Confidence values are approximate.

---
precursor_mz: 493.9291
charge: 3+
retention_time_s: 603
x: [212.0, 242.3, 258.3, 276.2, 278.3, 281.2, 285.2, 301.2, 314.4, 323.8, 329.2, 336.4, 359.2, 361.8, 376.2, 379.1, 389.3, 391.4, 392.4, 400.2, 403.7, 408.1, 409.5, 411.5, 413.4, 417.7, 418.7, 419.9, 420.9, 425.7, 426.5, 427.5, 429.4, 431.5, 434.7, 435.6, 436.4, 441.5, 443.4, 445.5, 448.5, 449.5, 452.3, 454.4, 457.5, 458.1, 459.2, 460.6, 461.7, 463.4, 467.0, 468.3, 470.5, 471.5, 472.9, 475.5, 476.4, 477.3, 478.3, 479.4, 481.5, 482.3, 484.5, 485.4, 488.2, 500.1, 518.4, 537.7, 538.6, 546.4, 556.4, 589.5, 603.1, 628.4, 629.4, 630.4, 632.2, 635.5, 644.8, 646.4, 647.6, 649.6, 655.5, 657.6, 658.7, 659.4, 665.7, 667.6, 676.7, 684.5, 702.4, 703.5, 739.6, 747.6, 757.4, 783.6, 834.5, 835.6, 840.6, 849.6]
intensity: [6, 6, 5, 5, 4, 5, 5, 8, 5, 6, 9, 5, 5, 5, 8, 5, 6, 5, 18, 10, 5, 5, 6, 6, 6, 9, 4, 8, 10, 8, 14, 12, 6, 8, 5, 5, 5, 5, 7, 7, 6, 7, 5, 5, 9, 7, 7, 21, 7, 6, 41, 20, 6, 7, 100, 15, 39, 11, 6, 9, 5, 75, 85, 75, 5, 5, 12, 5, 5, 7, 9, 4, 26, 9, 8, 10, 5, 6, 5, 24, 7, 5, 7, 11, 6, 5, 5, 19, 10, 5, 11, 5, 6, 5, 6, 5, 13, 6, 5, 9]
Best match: M[Oxidation]KKIESTQELEK
Estimated probability: 99%
Modifications: oxidation on M1 | Monoisotopic mass: 1478.7650 Da | Mass error: +0.3 ppm | Share of listed intensity explained: 19% | Cleavages seen: 3 of 11 | Taxon: Bacillus subtilis
Fragment ions: b8-H2O++ 472.9, y10++ or b10++ 603.1, y5 or b5 646.4, b11++ 667.6, y7 or b7 834.5, y4 518.4, b5-H2O or y5-H2O 628.4, y7++ or b7++ 417.7, y3 389.3

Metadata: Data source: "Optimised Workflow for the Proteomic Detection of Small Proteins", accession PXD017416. The analysed material came from Bacillus subtilis subsp. subtilis str. 168. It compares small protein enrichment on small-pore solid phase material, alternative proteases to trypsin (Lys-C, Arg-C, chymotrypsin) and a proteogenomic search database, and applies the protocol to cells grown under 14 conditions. Experimental condition: strain: 168 trp+; material: cells (intracellular proteins); extract: Arg-C digest; method: LTQ Orbitrap Elite, CID. Cleaved with trypsin. Fragmentation | CID. Fragment m/z values are accurate only to about 0.5.